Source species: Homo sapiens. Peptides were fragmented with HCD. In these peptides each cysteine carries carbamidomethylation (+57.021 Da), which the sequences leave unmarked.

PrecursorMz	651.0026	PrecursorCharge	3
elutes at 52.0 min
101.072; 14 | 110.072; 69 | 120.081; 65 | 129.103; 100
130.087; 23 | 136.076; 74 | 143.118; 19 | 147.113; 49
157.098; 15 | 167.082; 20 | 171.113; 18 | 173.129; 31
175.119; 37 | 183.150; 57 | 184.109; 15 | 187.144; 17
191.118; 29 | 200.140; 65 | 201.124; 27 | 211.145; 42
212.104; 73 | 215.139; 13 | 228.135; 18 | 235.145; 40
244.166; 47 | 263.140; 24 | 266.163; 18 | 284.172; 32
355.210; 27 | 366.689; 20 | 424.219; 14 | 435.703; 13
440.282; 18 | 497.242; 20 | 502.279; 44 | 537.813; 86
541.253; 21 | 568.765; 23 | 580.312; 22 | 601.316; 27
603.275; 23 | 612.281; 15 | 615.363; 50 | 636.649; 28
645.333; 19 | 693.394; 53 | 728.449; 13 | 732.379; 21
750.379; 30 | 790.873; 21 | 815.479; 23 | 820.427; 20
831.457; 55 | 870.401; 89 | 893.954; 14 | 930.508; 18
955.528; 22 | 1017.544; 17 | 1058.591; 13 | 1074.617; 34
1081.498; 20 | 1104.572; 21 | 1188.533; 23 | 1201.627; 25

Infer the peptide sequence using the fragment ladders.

The 3+ precursor at m/z 651.0026 corresponds to a neutral mass of 1949.986 Da.

The y series goes from the C-terminus, and its starting value is water plus a proton (19.018):
y1 147.113: +128.095 = K
y2 284.172: +137.059 = H
y3 355.210: +71.038 = A
y4 502.279: +147.069 = F
y5 615.363: +113.084 = L/I
y6 728.449: +113.086 = L/I
y7 815.479: +87.030 = S
y8 930.508: +115.029 = D
y9 1017.544: +87.036 = S
y10 1104.572: +87.028 = S
y11 1201.627: +97.055 = P
MH+ - last y ion: 749.37 = an unread stretch

Stepping through the b ions from the N-terminus, beginning from a proton (1.007):
b2 211.145: +210.138 = possibly L/I + P
b 750.379: +539.234 = an unread stretch

Partial sequence: <gap 210.138><gap 539.234>PSSDSLLFAHK. L stands for leucine or isoleucine, which have the same mass.

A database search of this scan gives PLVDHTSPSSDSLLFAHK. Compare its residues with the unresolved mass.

- PL: calculated 210.137, observed 210.138
- VDHTS: calculated 539.234, observed 539.234
Calculated mass 1949.985 Da; observed 1949.986 Da.

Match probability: 99%
Explained peaks: 110.072 imm. H; 120.081 imm. F; 129.103 y1-H2O; 130.087 y1-NH3; 147.113 y1; 183.150 a2; 211.145 b2; 266.163 y2-H2O; 284.172 y2; 355.210 y3; 366.689 b7-H2O²⁺; 424.219 b8²⁺; 502.279 y4; 568.765 b11²⁺; 601.316 y11²⁺; 603.275 b12-H2O²⁺; 612.281 b12²⁺; 615.363 y5; 645.333 precursor-NH3³⁺; 728.449 y6; 750.379 b7; 815.479 y7; 930.508 y8; 1017.544 y9; 1104.572 y10; 1201.627 y11